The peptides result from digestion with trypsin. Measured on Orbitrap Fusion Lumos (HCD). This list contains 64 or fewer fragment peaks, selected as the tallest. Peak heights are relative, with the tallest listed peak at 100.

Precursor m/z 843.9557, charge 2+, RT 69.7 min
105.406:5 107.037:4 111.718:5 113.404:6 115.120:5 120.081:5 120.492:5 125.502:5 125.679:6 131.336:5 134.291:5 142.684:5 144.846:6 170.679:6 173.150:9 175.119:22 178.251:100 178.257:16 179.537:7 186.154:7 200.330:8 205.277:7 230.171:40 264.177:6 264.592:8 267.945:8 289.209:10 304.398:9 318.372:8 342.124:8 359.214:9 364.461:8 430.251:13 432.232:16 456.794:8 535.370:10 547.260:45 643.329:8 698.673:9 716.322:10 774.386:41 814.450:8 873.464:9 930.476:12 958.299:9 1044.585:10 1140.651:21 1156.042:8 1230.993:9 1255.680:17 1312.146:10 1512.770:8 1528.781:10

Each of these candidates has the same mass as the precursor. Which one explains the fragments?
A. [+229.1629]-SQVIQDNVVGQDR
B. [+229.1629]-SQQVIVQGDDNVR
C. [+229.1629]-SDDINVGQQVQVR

Choose C, [+229.1629]-SDDINVGQQVQVR. Matching b and y ions: 2 for A, 2 for B and 9 for C.

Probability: 0.99
Fragment ions:
175.119 → y1
814.450 → y7
1140.651 → y10
1255.680 → y11
432.232 → b2
547.260 → b3
774.386 → b5
873.464 → b6
930.476 → b7
289.209 → a1
230.171 → intact tag